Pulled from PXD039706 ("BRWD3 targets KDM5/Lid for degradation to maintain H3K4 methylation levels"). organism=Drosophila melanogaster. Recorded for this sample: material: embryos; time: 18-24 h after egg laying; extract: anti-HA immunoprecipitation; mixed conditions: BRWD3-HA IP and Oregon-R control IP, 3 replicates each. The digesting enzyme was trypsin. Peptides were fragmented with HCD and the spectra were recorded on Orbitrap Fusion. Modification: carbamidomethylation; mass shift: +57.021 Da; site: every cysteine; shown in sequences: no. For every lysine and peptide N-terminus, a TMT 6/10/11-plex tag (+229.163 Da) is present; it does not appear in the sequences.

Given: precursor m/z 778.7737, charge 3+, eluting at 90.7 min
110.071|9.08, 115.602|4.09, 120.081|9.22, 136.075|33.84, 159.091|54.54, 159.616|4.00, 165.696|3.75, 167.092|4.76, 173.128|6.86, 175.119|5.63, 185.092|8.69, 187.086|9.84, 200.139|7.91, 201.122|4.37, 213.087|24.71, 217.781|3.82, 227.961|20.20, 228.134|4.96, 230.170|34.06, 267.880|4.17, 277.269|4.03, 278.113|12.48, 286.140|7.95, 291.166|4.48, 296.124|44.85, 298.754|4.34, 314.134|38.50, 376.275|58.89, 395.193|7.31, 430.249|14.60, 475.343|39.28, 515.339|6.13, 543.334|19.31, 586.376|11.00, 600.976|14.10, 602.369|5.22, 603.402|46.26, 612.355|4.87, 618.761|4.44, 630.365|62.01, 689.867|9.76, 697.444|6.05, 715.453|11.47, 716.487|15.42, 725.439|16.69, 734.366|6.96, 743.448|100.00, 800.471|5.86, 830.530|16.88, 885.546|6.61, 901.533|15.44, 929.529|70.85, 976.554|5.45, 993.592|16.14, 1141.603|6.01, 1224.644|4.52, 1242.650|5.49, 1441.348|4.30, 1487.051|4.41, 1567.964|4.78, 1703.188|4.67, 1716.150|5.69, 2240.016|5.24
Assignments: 376.275 = y_1 +K, 475.343 = y_2 +V, 603.402 = y_3 +Q, 716.487 = y_4 +I, 830.530 = y_5 +N, 993.592 = y_6 +Y, 430.249 = b_2 +AE, 543.334 = b_3 +L, 630.365 = b_4 +S, 743.448 = b_5 +L, 929.529 = b_6 +W, 1141.603 = b_8 +PD, 1242.650 = b_9 +T, 586.376 = y_3-NH3, 612.355 = b_4-H2O, 725.439 = b_5-H2O, 1224.644 = b_9-H2O, 515.339 = a_3, 602.369 = a_4, 715.453 = a_5, 901.533 = a_6, 173.128 = LS-CO internal, 185.092 = PD-CO internal, 200.139 = NI-CO internal, 201.122 = LS internal, 213.087 = PD internal, 228.134 = NI internal, 278.113 = YN internal, 296.124 = PDT-H2O internal, 314.134 = PDT internal, 136.075 = Y immonium, 159.091 = W immonium, 230.170 = tag ion
Possible peptides:
1. AELSLWPDTVYNIQVK [99%]
Mods: only the fixed ones | Calculated monoisotopic mass: 2333.3037 Da | Precursor mass error: -1.9 ppm | Explained intensity: 81% | Cleavages seen: 13 of 15 | Protein's organism: Drosophila melanogaster | Measured neutral mass: 2333.299 Da | Stretches of unproven order: A1-E2, P7-D8